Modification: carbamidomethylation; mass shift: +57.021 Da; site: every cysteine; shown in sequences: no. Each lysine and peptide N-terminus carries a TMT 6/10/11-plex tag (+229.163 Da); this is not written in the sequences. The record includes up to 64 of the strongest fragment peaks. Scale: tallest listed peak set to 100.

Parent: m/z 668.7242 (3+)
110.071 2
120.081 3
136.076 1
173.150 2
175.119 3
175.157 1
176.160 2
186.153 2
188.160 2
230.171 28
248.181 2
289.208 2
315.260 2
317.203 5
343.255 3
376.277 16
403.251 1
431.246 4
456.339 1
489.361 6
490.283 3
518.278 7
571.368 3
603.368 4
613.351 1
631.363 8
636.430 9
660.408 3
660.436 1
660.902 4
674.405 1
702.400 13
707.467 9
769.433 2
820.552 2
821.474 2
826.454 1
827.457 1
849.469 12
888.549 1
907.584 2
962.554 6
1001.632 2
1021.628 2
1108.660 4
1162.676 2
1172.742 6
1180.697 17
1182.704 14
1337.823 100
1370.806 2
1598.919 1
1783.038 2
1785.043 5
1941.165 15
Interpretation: LLDM[Oxidation]DGIIVEKQR
Est. probability: 90%
Other candidates: none found
Mods: oxidation on M4
Elemental formula: C82[13C]8H156N20[15N]2O26S
Calculated mass: 2003.1491 Da
Mass error: +0.8 ppm
Share of listed intensity explained: 13%
Cleavages seen: 7 of 12
Protein match: Eukaryotic translation initiation factor 3 subunit A (EIF3A, Q14152)
Protein positions: 341-353
Taxon: Homo sapiens
Precursor neutral mass: 2003.151 Da
Stretches of unproven order: M4-I7, V9-E10, K11-Q12
Identified fragments: y1+ = 175.12 | cleaved tag = 230.17 | a1+ = 315.26 | b1+ = 343.26 | b2+ = 456.34 | b3+ = 571.37 | y3+ = 660.44 | b5-CH4SO+ = 769.43 | b6-CH4SO+ = 826.45 | b6-CH4SO+ isotope = 827.46 | y5+ = 888.55 | y6+ = 1001.63

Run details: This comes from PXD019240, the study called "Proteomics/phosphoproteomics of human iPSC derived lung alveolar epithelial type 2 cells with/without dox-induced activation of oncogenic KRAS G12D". The sample derives from Homo sapiens. Sample details: strain: iPSC line with NKX2-1 GFP and SFTPC tdTomato reporters; material: iPSC-derived alveolar epithelial type 2 cells; genotype: doxycycline-inducible KRAS G12D in AAVS1; extract: whole proteome; tmt mix: doxycycline vs vehicle. Protease for the digest: trypsin. Note that the instrument was Q Exactive HF-X. Note that fragments of known charge are reported as if singly charged.